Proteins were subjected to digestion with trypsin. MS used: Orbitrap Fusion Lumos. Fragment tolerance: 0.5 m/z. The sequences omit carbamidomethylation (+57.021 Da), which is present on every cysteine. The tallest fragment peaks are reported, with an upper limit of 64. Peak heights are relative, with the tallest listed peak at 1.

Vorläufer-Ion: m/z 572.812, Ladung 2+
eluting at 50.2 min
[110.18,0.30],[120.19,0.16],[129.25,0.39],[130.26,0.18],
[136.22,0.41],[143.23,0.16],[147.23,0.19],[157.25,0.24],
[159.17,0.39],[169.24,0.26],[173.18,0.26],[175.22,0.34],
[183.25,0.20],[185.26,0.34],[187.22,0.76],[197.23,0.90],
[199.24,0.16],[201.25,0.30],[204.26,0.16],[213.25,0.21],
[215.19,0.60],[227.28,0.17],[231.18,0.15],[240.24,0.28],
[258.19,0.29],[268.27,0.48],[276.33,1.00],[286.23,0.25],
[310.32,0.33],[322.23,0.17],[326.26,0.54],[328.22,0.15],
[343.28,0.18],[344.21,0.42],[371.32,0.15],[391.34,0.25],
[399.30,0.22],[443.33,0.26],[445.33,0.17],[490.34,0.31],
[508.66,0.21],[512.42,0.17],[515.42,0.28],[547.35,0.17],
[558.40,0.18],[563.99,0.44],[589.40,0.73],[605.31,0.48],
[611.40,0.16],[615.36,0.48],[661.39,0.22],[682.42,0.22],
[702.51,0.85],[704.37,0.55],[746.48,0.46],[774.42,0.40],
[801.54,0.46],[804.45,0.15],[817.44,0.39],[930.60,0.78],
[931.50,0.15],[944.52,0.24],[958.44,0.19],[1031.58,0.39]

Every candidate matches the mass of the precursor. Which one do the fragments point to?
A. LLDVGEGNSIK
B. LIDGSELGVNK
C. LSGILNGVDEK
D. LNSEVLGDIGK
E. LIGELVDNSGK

C: LSGILNGVDEK. Matched fragment ions of the b and y series: 4 for A, 6 for B, 12 for C, 3 for D and 5 for E.

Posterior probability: 99%
Fragment ions:
147.23: y1
173.18: a2
183.25: b2-18
201.25: b2
240.24: b3-18
258.19: b3
276.33: y2
343.28: a4
371.32: b4
391.34: y3
490.34: y4
547.35: y5
563.99: parent-18^2+
661.39: y6
774.42: y7
944.52: y9
1031.58: y10